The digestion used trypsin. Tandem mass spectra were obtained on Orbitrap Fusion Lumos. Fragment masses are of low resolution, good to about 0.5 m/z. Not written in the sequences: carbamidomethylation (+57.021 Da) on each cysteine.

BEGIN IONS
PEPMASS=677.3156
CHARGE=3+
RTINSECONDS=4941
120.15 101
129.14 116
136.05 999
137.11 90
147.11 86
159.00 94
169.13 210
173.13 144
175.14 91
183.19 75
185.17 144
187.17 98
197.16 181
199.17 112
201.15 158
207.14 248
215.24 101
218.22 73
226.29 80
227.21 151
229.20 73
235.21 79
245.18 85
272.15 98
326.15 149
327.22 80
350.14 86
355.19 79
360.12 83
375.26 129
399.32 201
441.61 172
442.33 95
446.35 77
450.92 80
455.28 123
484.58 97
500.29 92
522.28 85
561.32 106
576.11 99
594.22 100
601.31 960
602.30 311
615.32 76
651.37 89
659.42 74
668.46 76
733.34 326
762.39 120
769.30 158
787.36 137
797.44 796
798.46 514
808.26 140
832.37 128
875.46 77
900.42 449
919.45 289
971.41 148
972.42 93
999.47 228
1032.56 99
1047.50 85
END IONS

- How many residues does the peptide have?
  17 residues in total.

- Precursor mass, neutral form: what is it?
  By the relation M = (m/z − 1.00728) × 3, M is 2028.925 Da.

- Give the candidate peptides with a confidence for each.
  SFDEDVDYYVPVPEVEK
ID confidence: near certain, 99%

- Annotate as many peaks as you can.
  - imm. F, 120.15
- y_1-H2O+, 129.14
- imm. Y, 136.05
- y_1+, 147.11
- a_2+, 207.14
- b_2+, 235.21
- b_3+, 350.14
- y_3+, 375.26
- y_7++, 399.32
- b_5-H2O+, 576.11
- b_5+, 594.22
- y_5+, 601.31
- y_5+ isotope, 602.30
- y_7+, 797.44
- y_7+ isotope, 798.46
- b_7+, 808.26
- b_8+, 971.41
- b_8+ isotope, 972.42

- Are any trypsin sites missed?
  No missed cleavages.

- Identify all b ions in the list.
  b2, b3, b5, b7 and b8.

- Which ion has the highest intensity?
  At m/z 136.05 the ion is imm. Y, which denotes the immonium ion of tyrosine.

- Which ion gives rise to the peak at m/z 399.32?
  m/z 399.32 = y_7++; the last 7 residues (PVPEVEK), charge 2+.